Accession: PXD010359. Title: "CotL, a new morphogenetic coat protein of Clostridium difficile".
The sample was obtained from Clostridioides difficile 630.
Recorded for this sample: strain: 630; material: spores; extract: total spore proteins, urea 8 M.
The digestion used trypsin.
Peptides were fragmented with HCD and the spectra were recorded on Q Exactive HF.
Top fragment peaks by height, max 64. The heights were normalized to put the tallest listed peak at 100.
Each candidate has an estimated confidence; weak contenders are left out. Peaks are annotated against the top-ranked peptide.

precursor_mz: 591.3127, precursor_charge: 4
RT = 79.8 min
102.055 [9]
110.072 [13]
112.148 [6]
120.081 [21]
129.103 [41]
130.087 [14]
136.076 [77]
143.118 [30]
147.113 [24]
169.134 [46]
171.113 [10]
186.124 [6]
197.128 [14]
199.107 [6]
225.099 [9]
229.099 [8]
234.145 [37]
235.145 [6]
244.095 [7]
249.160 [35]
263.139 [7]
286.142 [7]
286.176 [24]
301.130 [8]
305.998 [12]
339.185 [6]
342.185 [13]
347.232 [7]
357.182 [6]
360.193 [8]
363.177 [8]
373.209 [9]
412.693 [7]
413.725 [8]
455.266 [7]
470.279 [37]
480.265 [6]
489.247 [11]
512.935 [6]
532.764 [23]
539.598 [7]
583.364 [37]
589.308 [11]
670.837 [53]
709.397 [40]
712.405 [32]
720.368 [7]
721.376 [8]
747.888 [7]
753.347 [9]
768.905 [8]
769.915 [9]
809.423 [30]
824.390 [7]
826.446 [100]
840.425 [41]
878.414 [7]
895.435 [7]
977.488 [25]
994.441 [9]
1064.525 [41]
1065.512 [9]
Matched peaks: imm(E) (102.055), imm(H) (110.072), imm(F) (120.081), y1-18 (129.103), y1-17 (130.087), imm(Y) (136.076), y1 (147.113), int(PV-28) (169.134), int(PV) (197.128), int(SH) (225.099), int(PM) (229.099), y2 (234.145), int(VY-28) (235.145), int(EN) (244.095), int(VY) (263.139), b3-18 (339.185), int(PMI) (342.185), y3 (347.232), int(PVY) (360.193), b7(2+) (413.725), int(PMII) (455.266), b4 (470.279), y9(2+) (489.247), y14(3+) (512.935), y10(2+) (532.764), b5 (583.364), y11(2+) (589.308), y12(2+) (670.837), y7 (709.397), b6 (712.405), y13(2+) (720.368), y14(2+) (768.905), b7-17 (809.423), b7 (826.446), y8 (840.425), y9 (977.488), y10 (1064.525)
Best hit: KPMIIENPVYISHMSFGALSK (0.99)
PTMs: none
Mass error: -0.3 ppm
Bonds covered: 14 of 20
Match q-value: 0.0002
Source protein: Oxidative stress glutamate synthase (CD630_08280, Q18A21)
Residues: 150-170
Observed mass: 2361.222 Da